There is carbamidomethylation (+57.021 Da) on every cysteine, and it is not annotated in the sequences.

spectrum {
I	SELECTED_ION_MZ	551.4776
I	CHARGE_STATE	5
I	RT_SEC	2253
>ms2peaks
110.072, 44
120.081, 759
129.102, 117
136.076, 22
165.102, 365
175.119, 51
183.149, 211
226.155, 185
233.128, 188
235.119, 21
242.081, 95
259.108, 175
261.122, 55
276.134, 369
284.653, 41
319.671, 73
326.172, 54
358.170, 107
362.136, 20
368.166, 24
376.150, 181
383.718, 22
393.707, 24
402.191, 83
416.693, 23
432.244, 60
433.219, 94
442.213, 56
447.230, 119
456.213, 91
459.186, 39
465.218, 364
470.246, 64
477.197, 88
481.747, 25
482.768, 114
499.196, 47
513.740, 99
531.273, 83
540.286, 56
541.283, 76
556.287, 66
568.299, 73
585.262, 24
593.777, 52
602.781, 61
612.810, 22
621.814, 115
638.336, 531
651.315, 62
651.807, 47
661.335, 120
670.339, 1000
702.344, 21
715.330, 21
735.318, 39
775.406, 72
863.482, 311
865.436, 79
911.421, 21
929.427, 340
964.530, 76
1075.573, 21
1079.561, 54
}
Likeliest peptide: FQPPHVHM[+15.9949]VDPIPYDTPKPAGHTR - 0.99
PTMs: oxidation on M8 | Chemical formula: C125H185N35O34S | Calculated mass: 2752.3544 Da | Explained intensity: 68% | Bond coverage: 11 of 23 | Source protein: Metallophosphoesterase MPPED2 (MPPED2, Q15777)
Interpreted peaks: 110.072 is immonium H | 120.081 is immonium F | 136.076 is immonium Y | 175.119 is y1 | 226.155 is internal PK | 233.128 is internal PY-CO | 235.119 is internal PH | 259.108 is b2-NH3 | 261.122 is internal PY | 276.134 is b2 | 319.671 is y6 2+ | 326.172 is internal DPI | 362.136 is internal M[+15.9949]VD | 376.150 is internal PYD | 383.718 is y7 2+ | 402.191 is b10 3+ | 432.244 is y8 2+ | 447.230 is y12 3+ | 477.197 is internal PYDT | 482.768 is y9 2+ | 499.196 is internal HM[+15.9949]VD | 531.273 is y10-H2O 2+ | 540.286 is y10 2+ | 541.283 is y5 | 568.299 is internal PPHVH | 593.777 is b10-H2O 2+ | 602.781 is b10 2+ | 612.810 is y11-H2O 2+ | 621.814 is y11 2+ | 638.336 is y6 | 661.335 is y12-H2O 2+ | 670.339 is y12 2+ | 702.344 is internal PYDTPK | 715.330 is internal PPHVHM[+15.9949] | 775.406 is y14 2+ | 863.482 is y8 | 964.530 is y9 | 1079.561 is y10

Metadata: Organism of origin: Homo sapiens. Digestion protease: trypsin. Fragmented by HCD.